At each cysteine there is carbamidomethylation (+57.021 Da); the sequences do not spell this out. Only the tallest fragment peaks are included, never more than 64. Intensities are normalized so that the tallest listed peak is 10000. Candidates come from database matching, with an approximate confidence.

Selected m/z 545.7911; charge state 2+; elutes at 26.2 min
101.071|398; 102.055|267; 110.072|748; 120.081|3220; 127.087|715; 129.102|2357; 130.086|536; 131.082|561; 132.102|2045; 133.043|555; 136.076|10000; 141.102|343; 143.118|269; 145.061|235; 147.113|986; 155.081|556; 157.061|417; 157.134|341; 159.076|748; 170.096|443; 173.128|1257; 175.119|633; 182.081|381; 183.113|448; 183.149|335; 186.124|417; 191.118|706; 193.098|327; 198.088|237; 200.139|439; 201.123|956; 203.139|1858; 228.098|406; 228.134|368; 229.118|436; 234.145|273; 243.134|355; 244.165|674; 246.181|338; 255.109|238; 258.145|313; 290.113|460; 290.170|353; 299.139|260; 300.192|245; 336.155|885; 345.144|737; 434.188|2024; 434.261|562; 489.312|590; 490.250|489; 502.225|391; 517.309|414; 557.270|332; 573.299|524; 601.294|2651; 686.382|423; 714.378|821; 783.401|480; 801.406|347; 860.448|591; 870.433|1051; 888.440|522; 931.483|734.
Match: DRETVLSSAL
Assignment confidence: 99%
Formula: C45H79N13O18
Matched intensity: 24%
Neutral mass: 1089.568 Da
Peaks accounted for: 102.055 [E immonium], 132.102 [y1+], 203.139 [y2+], 255.109 [b2-NH3+], 290.170 [y3+], 300.192 [VLS internal], 502.225 [b4+], 573.299 [a5+], 601.294 [b5+], 686.382 [a6+], 714.378 [b6+], 783.401 [b7-H2O+], 801.406 [b7+], 860.448 [a8+], 870.433 [b8-H2O+], 888.440 [b8+]

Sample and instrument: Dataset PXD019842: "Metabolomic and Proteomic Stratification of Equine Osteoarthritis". Organism of origin: Equus caballus. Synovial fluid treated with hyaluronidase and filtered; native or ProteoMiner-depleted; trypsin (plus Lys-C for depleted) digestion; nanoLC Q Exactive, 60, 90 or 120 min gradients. The sample: material: synovial fluid; extract: ProteoMiner depleted. The proteins underwent trypsin digestion. What were the spectra measured on? Q Exactive.